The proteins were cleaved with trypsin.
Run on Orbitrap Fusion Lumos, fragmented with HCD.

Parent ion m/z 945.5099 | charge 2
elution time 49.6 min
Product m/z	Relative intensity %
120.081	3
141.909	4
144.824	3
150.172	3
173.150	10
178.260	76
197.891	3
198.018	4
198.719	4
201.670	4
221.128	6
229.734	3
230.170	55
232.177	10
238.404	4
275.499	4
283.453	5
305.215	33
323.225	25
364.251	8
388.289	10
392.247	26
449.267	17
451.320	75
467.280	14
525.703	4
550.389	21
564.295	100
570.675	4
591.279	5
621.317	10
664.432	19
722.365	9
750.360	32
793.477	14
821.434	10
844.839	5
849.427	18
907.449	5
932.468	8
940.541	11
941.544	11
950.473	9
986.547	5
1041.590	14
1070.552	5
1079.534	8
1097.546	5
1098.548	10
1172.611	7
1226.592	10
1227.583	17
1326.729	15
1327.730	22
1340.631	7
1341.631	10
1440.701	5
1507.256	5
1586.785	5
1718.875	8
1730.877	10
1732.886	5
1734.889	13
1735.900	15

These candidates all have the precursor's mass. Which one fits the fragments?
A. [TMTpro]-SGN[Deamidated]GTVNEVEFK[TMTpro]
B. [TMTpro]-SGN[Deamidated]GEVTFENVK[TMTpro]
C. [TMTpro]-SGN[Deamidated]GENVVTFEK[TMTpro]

Answer: B
The number of matched b and y ions is 8 for A, 17 for B and 7 for C.

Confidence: confident, 99%
Ion assignments: 451.320 (y1 +K[TMTpro]); 550.389 (y2 +V); 664.432 (y3 +N); 793.477 (y4 +E); 940.541 (y5 +F); 1041.590 (y6 +T); 1326.729 (y9 +GEV); 392.247 (b1 +[TMTpro]-S); 449.267 (b2 +G); 564.295 (b3 +N[Deamidated]); 621.317 (b4 +G); 750.360 (b5 +E); 849.427 (b6 +V); 950.473 (b7 +T); 1097.546 (b8 +F); 1226.592 (b9 +E); 1340.631 (b10 +N); 932.468 (b7-H2O); 1079.534 (b8-H2O); 364.251 (a1); 722.365 (a5); 821.434 (a6); 120.081 (F immonium); 305.215 (tag ion); 941.544 (y5 isotope); 1327.730 (y9 isotope); 1341.631 (b10 isotope)